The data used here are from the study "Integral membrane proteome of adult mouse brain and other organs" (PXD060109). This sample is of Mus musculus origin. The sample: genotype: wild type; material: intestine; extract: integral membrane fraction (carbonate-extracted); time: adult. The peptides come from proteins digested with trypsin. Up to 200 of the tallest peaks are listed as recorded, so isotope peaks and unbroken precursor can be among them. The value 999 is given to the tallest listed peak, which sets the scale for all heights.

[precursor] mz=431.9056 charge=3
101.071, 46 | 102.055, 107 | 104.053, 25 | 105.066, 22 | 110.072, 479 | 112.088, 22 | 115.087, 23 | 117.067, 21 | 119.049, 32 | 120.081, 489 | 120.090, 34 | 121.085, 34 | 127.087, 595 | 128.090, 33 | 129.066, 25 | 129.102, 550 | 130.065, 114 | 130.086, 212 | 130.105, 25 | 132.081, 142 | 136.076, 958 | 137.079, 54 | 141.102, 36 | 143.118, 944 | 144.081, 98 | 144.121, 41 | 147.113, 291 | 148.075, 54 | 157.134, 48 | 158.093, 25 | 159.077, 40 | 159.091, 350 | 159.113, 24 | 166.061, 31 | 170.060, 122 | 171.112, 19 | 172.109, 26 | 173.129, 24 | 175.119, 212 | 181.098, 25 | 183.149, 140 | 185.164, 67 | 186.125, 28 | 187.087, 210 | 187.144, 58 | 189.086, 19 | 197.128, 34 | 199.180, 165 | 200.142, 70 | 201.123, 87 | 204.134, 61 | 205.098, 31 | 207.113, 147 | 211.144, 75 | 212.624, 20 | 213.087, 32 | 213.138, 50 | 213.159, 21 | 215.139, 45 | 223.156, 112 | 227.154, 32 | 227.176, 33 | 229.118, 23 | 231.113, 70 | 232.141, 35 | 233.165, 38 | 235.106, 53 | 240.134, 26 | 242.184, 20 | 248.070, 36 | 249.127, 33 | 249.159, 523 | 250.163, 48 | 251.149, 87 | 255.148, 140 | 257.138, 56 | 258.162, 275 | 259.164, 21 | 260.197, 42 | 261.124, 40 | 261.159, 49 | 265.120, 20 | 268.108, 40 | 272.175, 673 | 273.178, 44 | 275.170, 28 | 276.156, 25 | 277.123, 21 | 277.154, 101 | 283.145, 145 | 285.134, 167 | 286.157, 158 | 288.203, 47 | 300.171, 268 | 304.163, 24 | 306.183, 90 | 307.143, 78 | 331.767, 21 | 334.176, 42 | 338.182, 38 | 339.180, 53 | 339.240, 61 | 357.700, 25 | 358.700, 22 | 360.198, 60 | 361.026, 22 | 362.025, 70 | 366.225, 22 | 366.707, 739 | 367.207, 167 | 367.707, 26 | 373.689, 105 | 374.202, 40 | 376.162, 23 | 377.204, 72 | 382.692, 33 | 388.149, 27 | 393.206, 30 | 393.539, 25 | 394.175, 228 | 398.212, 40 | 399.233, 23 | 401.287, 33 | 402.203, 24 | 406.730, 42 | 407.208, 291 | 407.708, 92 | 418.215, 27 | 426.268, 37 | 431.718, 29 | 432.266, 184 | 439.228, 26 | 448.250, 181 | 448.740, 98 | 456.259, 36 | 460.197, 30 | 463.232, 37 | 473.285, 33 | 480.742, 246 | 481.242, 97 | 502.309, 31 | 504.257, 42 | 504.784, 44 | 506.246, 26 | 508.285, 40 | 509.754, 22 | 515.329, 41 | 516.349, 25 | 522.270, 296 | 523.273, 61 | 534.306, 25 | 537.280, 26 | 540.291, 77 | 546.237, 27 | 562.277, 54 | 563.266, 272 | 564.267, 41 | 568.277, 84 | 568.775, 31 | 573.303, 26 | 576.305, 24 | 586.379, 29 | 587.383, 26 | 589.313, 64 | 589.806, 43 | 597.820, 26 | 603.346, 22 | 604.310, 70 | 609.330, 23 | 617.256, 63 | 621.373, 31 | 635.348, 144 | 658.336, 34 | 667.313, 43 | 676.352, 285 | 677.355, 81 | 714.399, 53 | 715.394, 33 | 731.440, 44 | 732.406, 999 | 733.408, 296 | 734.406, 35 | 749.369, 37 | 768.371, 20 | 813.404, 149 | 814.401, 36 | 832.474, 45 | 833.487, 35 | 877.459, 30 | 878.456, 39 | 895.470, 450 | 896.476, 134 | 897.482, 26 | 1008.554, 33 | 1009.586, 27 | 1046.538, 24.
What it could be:
#1 VWIYPIKSC[Carbamidomethyl]K, secure, 99%
Mods: carbamidomethylation on C9 | Elemental formula: C62H96N14O14S | Monoisotopic mass: 1292.6951 Da | Share of listed intensity explained: 35% | Bonds covered: 9 of 9 | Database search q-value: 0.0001 | Source protein: Mitochondrial amidoxime reducing component 2 (Mtarc2, Q922Q1) | Position in protein: 60-69 | Measured neutral mass: 1292.695 Da
Peak labels: y1-H2O (129.102), y1-NH3 (130.086), y1-H2O 13C (130.105), immonium Y (136.076), immonium Y 13C (137.079), y1 (147.113), immonium W (159.091), a2 (258.162), a2 13C (259.164), b2 (286.157), y2 (307.143), int. PIK (339.240), y6-H2O^2 (357.700), y6^2 (366.707), y6^2 13C (367.207), y6^2 13C2 (367.707), y3-H2O (376.162), y3 (394.175), int. PIKS (426.268), int. WIY (463.232), y4-H2O (504.257), y8^2 (504.784), y4 (522.270), y4 13C (523.273), y9-NH3^2 (589.313), y9^2 (597.820), y5 (635.348), y6-H2O (714.399), y6 (732.406), y6 13C (733.408), y6 13C2 (734.406), y7-H2O (877.459), y7 (895.470), y7 13C (896.476), y7 13C2 (897.482), y8 (1008.554)